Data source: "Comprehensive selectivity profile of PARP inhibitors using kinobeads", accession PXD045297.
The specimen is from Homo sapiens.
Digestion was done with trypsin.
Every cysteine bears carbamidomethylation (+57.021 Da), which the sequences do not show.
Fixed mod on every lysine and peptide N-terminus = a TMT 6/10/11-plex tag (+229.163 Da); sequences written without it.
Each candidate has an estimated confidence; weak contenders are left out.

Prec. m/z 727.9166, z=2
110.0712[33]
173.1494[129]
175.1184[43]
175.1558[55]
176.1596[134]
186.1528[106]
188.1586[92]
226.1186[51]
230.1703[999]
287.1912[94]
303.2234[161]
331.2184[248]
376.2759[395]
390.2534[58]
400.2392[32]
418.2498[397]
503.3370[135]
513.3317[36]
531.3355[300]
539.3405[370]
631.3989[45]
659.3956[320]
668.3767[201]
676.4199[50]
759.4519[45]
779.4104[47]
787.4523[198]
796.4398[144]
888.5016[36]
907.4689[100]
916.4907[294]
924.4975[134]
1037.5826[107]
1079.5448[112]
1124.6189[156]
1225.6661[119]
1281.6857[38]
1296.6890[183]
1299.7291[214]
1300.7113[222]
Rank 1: TSLQQEYK
Posterior probability: 99%
Modifications: only the fixed ones
Molecular formula: C59[13C]8H109N13[15N]2O20
Intensity explained: 76%
Cleavages seen: 7 of 7
Measured neutral mass: 1453.819 Da
Cleavage: one end was not made by the enzyme
Order not fixed by the main ion series: none
Peak assignments: 230.1703 cleaved tag, 303.2234 a1+, 331.2184 b1+, 376.2759 y1+, 390.2534 a2+, 400.2392 b2-H2O+, 418.2498 b2+, 503.3370 a3+, 531.3355 b3+, 539.3405 y2+, 631.3989 a4+, 659.3956 b4+, 668.3767 y3+, 759.4519 a5+, 779.4104 y4-NH3+, 787.4523 b5+, 796.4398 y4+, 888.5016 a6+, 907.4689 y5-NH3+, 916.4907 b6+, 924.4975 y5+, 1037.5826 y6+, 1079.5448 b7+, 1124.6189 y7+